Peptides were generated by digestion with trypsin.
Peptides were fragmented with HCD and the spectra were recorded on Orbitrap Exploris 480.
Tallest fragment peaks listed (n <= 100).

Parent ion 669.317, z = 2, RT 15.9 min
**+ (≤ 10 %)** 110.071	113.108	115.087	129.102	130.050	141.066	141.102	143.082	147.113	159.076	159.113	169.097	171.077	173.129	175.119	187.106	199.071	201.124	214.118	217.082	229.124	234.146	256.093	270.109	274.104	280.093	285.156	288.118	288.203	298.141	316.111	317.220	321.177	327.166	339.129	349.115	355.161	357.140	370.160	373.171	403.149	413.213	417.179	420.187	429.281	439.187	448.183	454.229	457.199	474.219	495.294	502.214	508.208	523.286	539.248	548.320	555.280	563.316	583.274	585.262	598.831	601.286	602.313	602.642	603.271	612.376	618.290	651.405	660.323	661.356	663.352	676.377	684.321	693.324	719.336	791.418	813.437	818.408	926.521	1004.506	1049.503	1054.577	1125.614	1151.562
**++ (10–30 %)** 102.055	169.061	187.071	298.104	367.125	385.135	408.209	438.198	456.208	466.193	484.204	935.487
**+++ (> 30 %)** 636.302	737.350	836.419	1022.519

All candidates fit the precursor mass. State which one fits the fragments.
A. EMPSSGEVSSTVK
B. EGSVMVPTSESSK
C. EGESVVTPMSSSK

C
Totals of matched b and y ions: 1 for A, 8 for B and 16 for C.

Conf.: secure
Peaks accounted for:
147.113,y1
234.146,y2
321.177,y3
408.209,y4
539.248,y5
636.302,y6
737.350,y7
836.419,y8
935.487,y9
1022.519,y10
1151.562,y11
187.071,b2
316.111,b3
403.149,b4
502.214,b5
601.286,b6
129.102,y1-H2O
618.290,y6-H2O
719.336,y7-H2O
818.408,y8-H2O
1004.506,y10-H2O
169.061,b2-H2O
298.104,b3-H2O
385.135,b4-H2O
484.204,b5-H2O
583.274,b6-H2O
684.321,b7-H2O
102.055,a1
159.076,a2
288.118,a3
474.219,a5
159.113,SV-CO internal
169.097,SV-H2O internal
173.129,VT-CO internal
187.106,SV internal
199.071,ES-H2O internal
201.124,VT internal
217.082,ES internal
256.093,GES-H2O internal
274.104,GES internal
373.171,GESV internal
417.179,TPMS internal
Likely co-fragmented peptide: AAAAQLHQPLYR/2 at m/z 669.87, with b2 143.082, y1 175.119, b3 214.118, b4 285.156, b5 413.213, y4 548.320, y5 676.377, b8 791.418, y6 813.437, y7 926.521, y8 1054.577, y9 1125.614